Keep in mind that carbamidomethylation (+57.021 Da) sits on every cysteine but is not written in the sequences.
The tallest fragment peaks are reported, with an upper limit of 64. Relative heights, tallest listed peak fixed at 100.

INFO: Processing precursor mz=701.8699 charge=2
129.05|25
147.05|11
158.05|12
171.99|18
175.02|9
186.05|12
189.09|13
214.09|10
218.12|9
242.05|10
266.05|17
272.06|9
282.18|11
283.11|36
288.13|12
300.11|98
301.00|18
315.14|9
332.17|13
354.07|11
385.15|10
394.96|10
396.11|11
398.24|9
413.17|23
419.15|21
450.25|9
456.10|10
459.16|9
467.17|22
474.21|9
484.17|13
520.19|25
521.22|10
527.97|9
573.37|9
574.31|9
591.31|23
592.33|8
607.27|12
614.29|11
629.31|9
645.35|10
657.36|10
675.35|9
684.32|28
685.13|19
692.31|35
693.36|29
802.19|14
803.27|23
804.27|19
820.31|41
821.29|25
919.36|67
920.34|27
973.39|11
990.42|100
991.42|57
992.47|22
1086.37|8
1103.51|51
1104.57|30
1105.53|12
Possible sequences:
#1 NGQIAVQTATSNAK (confidence 99%)
Mods: none
Formula: C57H99N19O22
Intensity explained: 68%
Backbone bonds with an ion: 12 of 13
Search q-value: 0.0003
From protein: Band 7 domain-containing protein (A0A913Y6L4)
Protein positions: 222-235
Taxon: Exaiptasia diaphana
Precursor neutral mass: 1401.725 Da
Annotation:
mz,ion
990.42,y10
300.11,b3
919.36,y9
991.42,y10 isotope
1103.51,y11
820.31,y8
283.11,b3-NH3
692.31,y7
1104.57,y11 isotope
920.34,y9 isotope
129.05,y1-H2O
821.29,y8 isotope
520.19,y5
413.17,b4
803.27,y8-NH3
591.31,y6
467.17,b5-NH3
419.15,y4
171.99,b2
332.17,y3
484.17,b5
973.39,y10-NH3
147.05,y1
396.11,b4-NH3
385.15,a4
521.22,y5 isotope
456.10,a5
272.06,a3
315.14,y3-NH3
218.12,y2
592.33,y6 isotope

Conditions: Species: Exaiptasia diaphana. The sample: material: host tissue fraction (symbionts removed). Proteins were subjected to digestion with trypsin. Instrument = Orbitrap Fusion Lumos; fragmentation = HCD. Fragment tolerance: 0.5 m/z.